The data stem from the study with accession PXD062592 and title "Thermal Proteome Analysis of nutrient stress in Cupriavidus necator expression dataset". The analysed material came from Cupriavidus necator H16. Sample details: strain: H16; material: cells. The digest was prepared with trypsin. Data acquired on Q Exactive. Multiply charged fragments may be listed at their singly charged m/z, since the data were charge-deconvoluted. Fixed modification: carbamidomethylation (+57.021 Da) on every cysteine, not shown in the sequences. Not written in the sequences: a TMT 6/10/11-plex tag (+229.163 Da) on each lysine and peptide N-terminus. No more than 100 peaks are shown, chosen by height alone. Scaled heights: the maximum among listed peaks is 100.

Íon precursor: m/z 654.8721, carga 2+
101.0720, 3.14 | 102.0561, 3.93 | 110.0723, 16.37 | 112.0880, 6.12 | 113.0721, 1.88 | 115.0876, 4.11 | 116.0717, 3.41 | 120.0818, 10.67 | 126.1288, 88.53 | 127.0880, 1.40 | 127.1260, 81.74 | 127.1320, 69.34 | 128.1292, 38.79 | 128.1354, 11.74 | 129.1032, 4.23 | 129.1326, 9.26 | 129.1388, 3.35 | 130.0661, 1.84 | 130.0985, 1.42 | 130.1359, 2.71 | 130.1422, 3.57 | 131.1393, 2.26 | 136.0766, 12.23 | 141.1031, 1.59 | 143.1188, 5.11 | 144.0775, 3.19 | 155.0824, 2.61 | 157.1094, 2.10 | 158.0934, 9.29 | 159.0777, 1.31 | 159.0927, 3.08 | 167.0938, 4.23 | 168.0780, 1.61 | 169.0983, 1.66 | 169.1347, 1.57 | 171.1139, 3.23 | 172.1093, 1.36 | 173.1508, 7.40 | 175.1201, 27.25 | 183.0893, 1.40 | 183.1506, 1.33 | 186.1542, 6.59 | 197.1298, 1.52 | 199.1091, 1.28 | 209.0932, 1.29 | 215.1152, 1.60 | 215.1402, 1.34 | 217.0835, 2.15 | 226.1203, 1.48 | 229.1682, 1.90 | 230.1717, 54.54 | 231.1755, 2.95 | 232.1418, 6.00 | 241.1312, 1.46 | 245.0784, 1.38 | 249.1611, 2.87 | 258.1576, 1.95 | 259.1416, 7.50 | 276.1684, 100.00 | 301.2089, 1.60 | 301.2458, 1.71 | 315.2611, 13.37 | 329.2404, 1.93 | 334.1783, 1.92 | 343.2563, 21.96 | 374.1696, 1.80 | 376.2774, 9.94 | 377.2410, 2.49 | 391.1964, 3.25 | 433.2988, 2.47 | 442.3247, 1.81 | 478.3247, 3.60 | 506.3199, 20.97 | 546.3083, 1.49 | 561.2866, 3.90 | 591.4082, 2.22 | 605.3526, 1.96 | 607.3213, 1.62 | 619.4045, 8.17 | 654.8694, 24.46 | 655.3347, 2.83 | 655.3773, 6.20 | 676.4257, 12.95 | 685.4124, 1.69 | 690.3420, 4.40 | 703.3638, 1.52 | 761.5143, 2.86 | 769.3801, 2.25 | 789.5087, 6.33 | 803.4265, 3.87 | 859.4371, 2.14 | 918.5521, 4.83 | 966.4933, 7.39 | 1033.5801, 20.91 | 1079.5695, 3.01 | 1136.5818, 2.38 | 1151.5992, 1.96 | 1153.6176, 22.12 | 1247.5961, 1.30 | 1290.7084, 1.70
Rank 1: LYIGLEDTR - 0.99
Elemental formula: C56[13C]4H98N13[15N]O18; Precursor error: +0.6 ppm; Explained intensity: 76%; Bond coverage: 8 of 8; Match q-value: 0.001; From protein: Cystathionine beta-lyase (metC, Q0KBN9); Position in protein: 383-391; Organism: Cupriavidus necator; Neutral mass: 1307.730 Da; Stretches of unproven order: none
Matched peaks:
m/z 102.0561: imm(E)
m/z 112.0880: imm(R-NH3)
m/z 126.1288: reporter ion
m/z 127.1260: reporter ion
m/z 127.1320: reporter ion
m/z 128.1292: reporter ion
m/z 128.1354: reporter ion
m/z 129.1326: reporter ion
m/z 129.1388: reporter ion
m/z 130.1359: reporter ion
m/z 130.1422: reporter ion
m/z 131.1393: reporter ion
m/z 136.0766: imm(Y)
m/z 143.1188: internal IG-CO
m/z 157.1094: y1-H2O
m/z 158.0934: y1-NH3
m/z 171.1139: internal IG
m/z 175.1201: y1
m/z 217.0835: internal DT
m/z 230.1717: cleaved tag
m/z 231.1755: cleaved tag M+1
m/z 245.0784: internal ED
m/z 258.1576: y2-H2O
m/z 259.1416: y2-NH3
m/z 276.1684: y2
m/z 315.2611: a1
m/z 334.1783: internal YIG
m/z 343.2563: b1
m/z 374.1696: y3-NH3
m/z 391.1964: y3
m/z 478.3247: a2
m/z 506.3199: b2
m/z 591.4082: a3
m/z 619.4045: b3
m/z 676.4257: b4
m/z 690.3420: y6
m/z 761.5143: a5
m/z 789.5087: b5
m/z 803.4265: y7
m/z 918.5521: b6
m/z 966.4933: y8
m/z 1033.5801: b7